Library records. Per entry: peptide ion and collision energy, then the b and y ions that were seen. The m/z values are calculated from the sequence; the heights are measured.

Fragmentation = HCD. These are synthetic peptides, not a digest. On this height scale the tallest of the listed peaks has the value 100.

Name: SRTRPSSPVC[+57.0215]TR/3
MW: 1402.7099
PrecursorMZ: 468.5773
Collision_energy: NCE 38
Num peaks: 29
175.119 33 y1
218.602 1 y3²⁺
244.140 9 b2
251.148 24 b4²⁺
268.136 1 y4²⁺
276.167 10 y2
299.675 4 b5²⁺
316.663 39 y5²⁺
343.191 5 b6²⁺
345.188 5 b3
360.179 7 y6²⁺
386.707 29 b7²⁺
435.233 6 b8²⁺
436.197 67 y3
452.221 4 y8²⁺
484.767 43 b9²⁺
501.289 7 b4
530.272 7 y9²⁺
535.266 50 y4
564.783 17 b10²⁺
580.796 43 y10²⁺
598.342 2 b5
615.306 12 b11²⁺
632.318 100 y5
685.374 2 b6
719.350 20 y6
806.383 11 y7
903.435 22 y8
968.527 1 b9

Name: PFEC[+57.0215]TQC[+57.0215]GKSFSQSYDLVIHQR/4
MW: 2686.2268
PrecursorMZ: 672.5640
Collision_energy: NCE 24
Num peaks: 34
147.417 6 y3³⁺
175.119 14 y1
218.134 8 y5³⁺
220.622 18 y3²⁺
245.128 44 b2
277.164 25 y4²⁺
303.178 27 y2
326.698 18 y5²⁺
374.171 23 b3
383.240 32 y6²⁺
440.236 68 y3
440.754 11 y7²⁺
522.285 10 y8²⁺
534.202 6 b4
553.320 100 y4
565.801 13 y9²⁺
629.831 11 y10²⁺
635.249 8 b5
642.316 11 y16³⁺
652.389 61 y5
718.685 14 y18³⁺
765.473 22 y6
772.028 33 y19³⁺
779.327 17 b13²⁺
790.397 30 y13²⁺
795.693 9 b20³⁺
815.042 89 y20³⁺
822.843 24 b14²⁺
864.065 62 y21³⁺
880.500 32 y7
882.955 11 y15²⁺
961.888 89 b16²⁺
1018.430 11 b17²⁺
1067.964 10 b18²⁺

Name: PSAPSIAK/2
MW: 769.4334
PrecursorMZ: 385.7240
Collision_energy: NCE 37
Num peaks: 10
147.113 71 y1
185.092 100 b2
218.150 61 y2
256.129 51 b3
331.234 21 y3
418.266 19 y4
440.214 17 b5
515.319 76 y5
586.356 18 y6
673.388 41 y7

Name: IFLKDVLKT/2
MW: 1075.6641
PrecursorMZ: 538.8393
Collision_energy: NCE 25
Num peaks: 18
120.066 8 y1
248.160 30 y2
261.160 61 b2
361.245 3 y3
374.244 9 b3
408.763 18 y7²⁺
460.313 8 y4
479.310 38 b8²⁺
482.297 44 y8²⁺
502.339 2 b4
575.340 11 y5
617.366 12 b5
703.435 26 y6
716.434 32 b6
816.519 76 y7
829.518 100 b7
957.613 6 b8
963.587 18 y8

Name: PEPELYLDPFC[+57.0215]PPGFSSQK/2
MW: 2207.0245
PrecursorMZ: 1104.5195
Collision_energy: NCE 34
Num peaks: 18
147.113 4 y1
227.103 62 b2
324.155 3 b3
362.203 4 y3
449.235 8 y4
453.198 14 b4
566.282 14 b5
596.304 4 y5
653.325 4 y6
729.345 9 b6
750.378 15 y7
847.431 100 y8
957.456 8 b8
1007.461 16 y9
1154.530 4 y10
1251.583 38 y11
1366.610 9 y12
1479.694 4 y13

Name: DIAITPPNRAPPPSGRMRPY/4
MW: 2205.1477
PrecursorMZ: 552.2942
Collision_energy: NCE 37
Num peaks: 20
182.081 59 y1
229.118 38 b2
279.134 7 y2
300.155 20 b3
530.771 3 y9²⁺
532.612 3 y14³⁺
564.963 42 y15³⁺
566.276 2 y4
579.298 6 y10²⁺
598.646 38 y16³⁺
611.340 3 b6
614.816 7 y11²⁺
622.343 4 b12²⁺
636.340 40 y17³⁺
660.020 100 y18³⁺
708.393 6 b7
749.888 4 y13²⁺
798.415 4 y14²⁺
846.941 9 y15²⁺
897.465 3 y16²⁺

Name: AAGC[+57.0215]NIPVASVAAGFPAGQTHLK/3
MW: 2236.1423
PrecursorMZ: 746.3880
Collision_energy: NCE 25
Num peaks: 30
143.081 6 b2
147.113 2 y1
260.197 2 y2
360.134 2 b4
426.240 25 y8²⁺
474.177 1 b5
499.775 6 y9²⁺
528.285 3 y10²⁺
587.261 22 b6
599.322 3 y12²⁺
683.383 5 y6
727.891 5 y15²⁺
754.421 2 y7
783.382 2 b8
825.952 100 y17²⁺
851.473 60 y8
854.419 3 b9
882.494 9 y18²⁺
939.515 13 y19²⁺
941.451 6 b10
998.542 7 y9
1019.531 6 y20²⁺
1040.519 2 b11
1048.041 8 y21²⁺
1055.563 26 y10
1111.556 3 b12
1126.600 12 y11
1197.637 11 y12
1239.615 8 b14
1386.683 2 b15

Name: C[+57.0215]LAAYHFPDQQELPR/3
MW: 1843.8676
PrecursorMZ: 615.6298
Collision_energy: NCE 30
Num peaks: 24
175.119 5 y1
272.172 14 y2
274.122 29 b2
345.159 17 b3
358.663 9 b6²⁺
385.256 11 y3
416.196 5 b4
491.751 13 y8²⁺
514.298 13 y4
565.285 9 y9²⁺
579.260 2 b5
633.815 19 y10²⁺
642.357 12 y5
715.347 8 y11²⁺
716.318 9 b6
750.865 12 y12²⁺
770.416 17 y6
786.384 79 y13²⁺
842.926 10 y14²⁺
863.387 3 b7
885.442 7 y7
982.495 100 y8
1129.564 33 y9
1266.623 5 y10

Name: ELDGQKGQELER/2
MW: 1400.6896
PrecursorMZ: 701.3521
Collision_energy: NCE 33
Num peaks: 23
175.119 23 y1
243.134 6 b2
304.162 8 y2
415.182 3 b4
417.246 12 y3
430.235 12 y7²⁺
522.775 39 y9²⁺
543.241 4 b5
546.288 9 y4
580.289 33 y10²⁺
614.296 3 b11²⁺
636.831 13 y11²⁺
671.336 5 b6
674.347 10 y5
728.357 3 b7
731.368 100 y6
856.416 7 b8
859.463 49 y7
985.458 4 b9
987.522 7 y8
1044.543 19 y9
1159.570 21 y10
1227.585 3 b11

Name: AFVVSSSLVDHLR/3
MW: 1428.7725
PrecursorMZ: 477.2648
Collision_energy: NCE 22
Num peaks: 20
175.119 1 y1
219.113 31 b2
288.203 1 y2
318.181 11 b3
376.724 1 y6²⁺
417.250 2 b4
420.240 2 y7²⁺
425.262 1 y3
463.756 6 y8²⁺
507.272 42 y9²⁺
540.289 5 y4
556.807 72 y10²⁺
571.796 1 b11²⁺
606.341 100 y11²⁺
639.357 5 y5
679.875 5 y12²⁺
752.441 2 y6
839.473 2 y7
926.505 2 y8
1013.537 7 y9

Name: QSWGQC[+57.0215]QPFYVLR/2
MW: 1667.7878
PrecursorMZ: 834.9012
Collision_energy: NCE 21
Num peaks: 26
175.119 17 y1
216.098 7 b2
288.203 30 y2
387.271 38 y3
402.177 10 b3
459.199 10 b4
541.776 1 y8²⁺
550.335 19 y4
587.257 11 b5
605.805 5 y9²⁺
634.316 11 y10²⁺
697.403 3 y5
727.356 65 y11²⁺
747.288 10 b6
770.872 7 y12²⁺
794.456 100 y6
875.346 17 b7
922.515 28 y7
1082.545 38 y8
1119.468 3 b9
1210.604 9 y9
1267.625 24 y10
1282.531 6 b10
1381.599 4 b11
1453.704 5 y11
1494.683 3 b12